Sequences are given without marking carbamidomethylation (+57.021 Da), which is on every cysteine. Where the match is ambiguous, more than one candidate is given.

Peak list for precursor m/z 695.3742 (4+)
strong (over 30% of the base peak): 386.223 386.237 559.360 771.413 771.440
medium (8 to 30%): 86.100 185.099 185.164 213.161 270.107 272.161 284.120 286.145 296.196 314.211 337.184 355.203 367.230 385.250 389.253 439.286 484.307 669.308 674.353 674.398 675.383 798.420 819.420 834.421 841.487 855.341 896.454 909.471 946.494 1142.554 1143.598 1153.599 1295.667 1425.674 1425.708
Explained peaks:
771.440	y7
386.223	y7^2
559.360	y5
674.398	y6
385.250	b4
389.253	y3
185.164	a2
272.161	internal-VTA
86.100	imm L/I
819.420	y15^2
314.211	b3
367.230	b4-H2O
484.307	b5
213.161	b2
296.196	b3-H2O
1153.599	y11
946.494	b18-NH3^2
What it could be:
#1 LVTAVSNNTIQVHTFPEGVPDGILTR [probable]
Formula: C123H200N34O39
Share of listed intensity explained: 55%
Backbone bonds with an ion: 10 of 25
Residues the ladder does not order: L1-V2, S6-Q11, V12-F15, P16-V19, G22-I23, L24-R26

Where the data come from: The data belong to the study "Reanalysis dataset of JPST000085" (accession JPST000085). Sample: Homo sapiens. Deep single-shot proteome profiling of a human induced pluripotent stem cell line using a two-meter monolithic silica C18 capillary column without prefractionation. There are no experimental groups; runs appear to be repeated analyses of three samples. Cleavage enzyme: trypsin. Spectrometer: TripleTOF 5600.